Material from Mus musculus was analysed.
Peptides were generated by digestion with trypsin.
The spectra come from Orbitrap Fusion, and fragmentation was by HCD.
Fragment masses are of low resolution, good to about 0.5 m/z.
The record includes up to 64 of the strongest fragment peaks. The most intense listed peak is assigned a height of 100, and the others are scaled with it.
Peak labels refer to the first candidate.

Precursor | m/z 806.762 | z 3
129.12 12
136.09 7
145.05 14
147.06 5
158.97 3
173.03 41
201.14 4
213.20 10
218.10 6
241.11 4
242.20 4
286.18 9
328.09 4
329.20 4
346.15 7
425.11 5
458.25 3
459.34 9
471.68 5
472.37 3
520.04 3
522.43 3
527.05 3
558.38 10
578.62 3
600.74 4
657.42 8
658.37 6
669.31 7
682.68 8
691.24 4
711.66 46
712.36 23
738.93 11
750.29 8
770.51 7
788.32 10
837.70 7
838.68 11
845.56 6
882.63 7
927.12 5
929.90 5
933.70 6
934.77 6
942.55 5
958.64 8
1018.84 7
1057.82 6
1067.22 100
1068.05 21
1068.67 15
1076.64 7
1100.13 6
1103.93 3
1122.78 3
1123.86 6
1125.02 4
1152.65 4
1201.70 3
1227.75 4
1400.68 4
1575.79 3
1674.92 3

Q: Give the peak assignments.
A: 147.06 is y1, 218.10 is y2, 346.15 is y3, 459.34 is y4, 558.38 is y5, 657.42 is y6, 770.51 is y7, 933.70 is y8, 838.68 is y14++, 1067.22 is y18++, 711.66 is y18+++, 1123.86 is y19++, 173.03 is b2, 286.18 is b3, 1227.75 is b11, 129.12 is y1-H2O, 201.14 is y2-NH3, 145.05 is a2, 136.09 is imm(Y)

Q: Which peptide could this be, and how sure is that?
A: TALPNMDREAKEEYLVVIQAK
Reliability: 99%

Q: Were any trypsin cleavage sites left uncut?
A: 2 in total, after R8 and K11.